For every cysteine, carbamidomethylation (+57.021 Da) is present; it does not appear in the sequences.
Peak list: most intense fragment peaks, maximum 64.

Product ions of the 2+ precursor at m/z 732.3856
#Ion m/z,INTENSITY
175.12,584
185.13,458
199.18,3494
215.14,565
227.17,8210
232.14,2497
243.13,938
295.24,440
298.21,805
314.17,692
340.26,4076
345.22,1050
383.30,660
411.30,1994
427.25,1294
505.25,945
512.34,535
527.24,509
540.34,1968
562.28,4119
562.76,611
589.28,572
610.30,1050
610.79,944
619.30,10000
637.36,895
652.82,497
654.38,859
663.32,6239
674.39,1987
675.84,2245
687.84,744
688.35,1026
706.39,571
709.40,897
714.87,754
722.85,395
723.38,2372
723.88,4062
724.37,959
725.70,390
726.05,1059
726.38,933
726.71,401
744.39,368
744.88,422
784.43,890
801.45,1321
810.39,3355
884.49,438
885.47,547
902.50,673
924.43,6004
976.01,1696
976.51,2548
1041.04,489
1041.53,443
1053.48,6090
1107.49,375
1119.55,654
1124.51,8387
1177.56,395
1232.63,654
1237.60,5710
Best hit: ILLAENFTGCLGR, firm, 99%
Modified residues: only the fixed ones; Formula: C64H106N18O19S; Monoisotopic mass: 1462.7602 Da; Residues the ladder does not order: none
Interpreted peaks: [(175.12, "y1+"), (185.13, "LA internal"), (199.18, "a2+"), (227.17, "b2+"), (232.14, "y2+"), (298.21, "LLA internal"), (314.17, "LAE internal"), (340.26, "b3+"), (345.22, "y3+"), (383.30, "a4+"), (411.30, "b4+"), (427.25, "LLAE internal"), (505.25, "y4+"), (512.34, "a5+"), (527.24, "y9++"), (540.34, "b5+"), (562.28, "y5+"), (562.76, "y10++"), (610.30, "y11-H2O++"), (610.79, "y11-NH3++"), (619.30, "y11++"), (654.38, "b6+"), (663.32, "y6+"), (675.84, "y12++"), (723.38, "prec-H2O++"), (723.88, "prec-H2O++ isotope"), (801.45, "b7+"), (810.39, "y7+"), (884.49, "b8-H2O+"), (885.47, "b8-NH3+"), (902.50, "b8+"), (924.43, "y8+"), (1053.48, "y9+"), (1107.49, "y10-NH3+"), (1119.55, "b10+"), (1124.51, "y10+"), (1232.63, "b11+"), (1237.60, "y11+")]

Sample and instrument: Conditions of this sample: run type: standard. Dissociation method: HCD. These are synthetic peptides, not a digest.